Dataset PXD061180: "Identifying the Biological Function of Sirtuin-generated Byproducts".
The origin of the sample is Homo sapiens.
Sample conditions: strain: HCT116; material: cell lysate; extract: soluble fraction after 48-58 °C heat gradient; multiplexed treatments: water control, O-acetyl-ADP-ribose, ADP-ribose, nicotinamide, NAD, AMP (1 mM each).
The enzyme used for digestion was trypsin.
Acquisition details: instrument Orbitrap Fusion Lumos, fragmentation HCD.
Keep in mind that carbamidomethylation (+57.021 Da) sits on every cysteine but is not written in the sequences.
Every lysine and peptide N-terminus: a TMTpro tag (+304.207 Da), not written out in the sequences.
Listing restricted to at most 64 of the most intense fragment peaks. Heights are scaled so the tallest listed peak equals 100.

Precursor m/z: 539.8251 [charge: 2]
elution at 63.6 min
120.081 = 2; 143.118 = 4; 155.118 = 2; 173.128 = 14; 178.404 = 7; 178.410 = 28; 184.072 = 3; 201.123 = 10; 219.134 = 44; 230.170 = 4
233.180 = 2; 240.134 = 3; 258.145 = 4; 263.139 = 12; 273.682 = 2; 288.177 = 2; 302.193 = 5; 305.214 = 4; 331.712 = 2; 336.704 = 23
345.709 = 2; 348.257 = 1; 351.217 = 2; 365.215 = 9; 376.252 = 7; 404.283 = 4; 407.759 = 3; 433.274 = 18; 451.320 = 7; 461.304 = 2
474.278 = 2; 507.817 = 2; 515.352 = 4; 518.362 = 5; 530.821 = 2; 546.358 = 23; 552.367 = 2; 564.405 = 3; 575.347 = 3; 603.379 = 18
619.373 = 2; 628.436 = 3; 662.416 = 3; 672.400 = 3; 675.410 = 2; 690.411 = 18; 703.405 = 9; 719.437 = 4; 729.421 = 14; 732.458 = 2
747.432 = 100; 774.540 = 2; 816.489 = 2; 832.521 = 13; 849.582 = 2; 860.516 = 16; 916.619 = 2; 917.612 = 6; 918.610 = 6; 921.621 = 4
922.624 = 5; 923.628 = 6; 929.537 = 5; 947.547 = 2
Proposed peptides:
1. AGLGSGLSL (confidence 99%)
Modified residues: only the fixed ones | Elemental formula: C41[13C]7H84N10[15N]2O15 | Monoisotopic mass: 1077.6355 Da | Share of listed intensity explained: 62% | Cleavages seen: 8 of 8 | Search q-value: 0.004 | Protein: Very long-chain specific acyl-CoA dehydrogenase, mitochondrial (ACADVL, P49748) | Protein's organism: Homo sapiens | Measured neutral mass: 1077.636 Da | Order not shown by the fragments: none
Assignments: [(201.123, "y2-H2O+"), (219.134, "y2+"), (240.134, "internal LGS-H2O"), (258.145, "internal LGS"), (305.214, "cleaved tag"), (348.257, "a1+"), (376.252, "b1+"), (433.274, "b2+"), (518.362, "a3+"), (530.821, "parent-H2O++"), (546.358, "b3+"), (603.379, "b4+"), (662.416, "a5+"), (672.400, "b5-H2O+"), (690.411, "b5+"), (703.405, "y8+"), (719.437, "a6+"), (729.421, "b6-H2O+"), (747.432, "b6+"), (832.521, "a7+"), (860.516, "b7+"), (929.537, "b8-H2O+"), (947.547, "b8+")]